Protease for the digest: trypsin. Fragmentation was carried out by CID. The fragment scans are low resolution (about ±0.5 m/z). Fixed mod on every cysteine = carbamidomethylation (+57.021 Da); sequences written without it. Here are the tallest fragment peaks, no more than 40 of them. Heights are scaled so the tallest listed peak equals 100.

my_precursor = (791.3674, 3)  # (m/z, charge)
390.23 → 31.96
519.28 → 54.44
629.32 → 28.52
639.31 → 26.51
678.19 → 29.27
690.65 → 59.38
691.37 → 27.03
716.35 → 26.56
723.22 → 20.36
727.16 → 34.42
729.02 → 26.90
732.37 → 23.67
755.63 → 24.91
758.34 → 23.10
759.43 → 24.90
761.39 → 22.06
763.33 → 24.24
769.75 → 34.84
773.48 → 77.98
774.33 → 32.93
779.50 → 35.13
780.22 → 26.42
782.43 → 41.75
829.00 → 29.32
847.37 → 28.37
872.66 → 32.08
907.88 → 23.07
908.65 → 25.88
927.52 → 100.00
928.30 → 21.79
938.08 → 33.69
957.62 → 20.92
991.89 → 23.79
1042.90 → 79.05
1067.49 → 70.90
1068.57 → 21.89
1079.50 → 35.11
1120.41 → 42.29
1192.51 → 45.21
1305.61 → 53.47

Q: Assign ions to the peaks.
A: 927.52 -> b16²⁺ | 1042.90 -> y18²⁺ | 1067.49 -> y9 | 519.28 -> y4 | 1305.61 -> b11 | 1192.51 -> b10 | 938.08 -> y16²⁺ | 872.66 -> y15²⁺ | 390.23 -> y3 | 829.00 -> y14²⁺ | 629.32 -> b5 | 847.37 -> y7 | 729.02 -> y12²⁺ | 716.35 -> b6 | 763.33 -> b13²⁺ | 991.89 -> b17²⁺ | 732.37 -> y6 | 1068.57 -> y9 M+1

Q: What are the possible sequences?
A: WTPIMSTVM[+15.9949]EIGYDNVESQR (firm, 98%)

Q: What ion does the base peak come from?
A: At m/z 927.52 the ion is b16²⁺, which denotes the first 16 residues (WTPIMSTVMEIGYDNV), charge 2+.

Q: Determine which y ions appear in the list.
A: y3, y4, y6, y7, y9, y12, y14, y15, y16 and y18.

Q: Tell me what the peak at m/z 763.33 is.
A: It is b13²⁺ at m/z 763.33: the first 13 residues (WTPIMSTVMEIGY), charge 2+.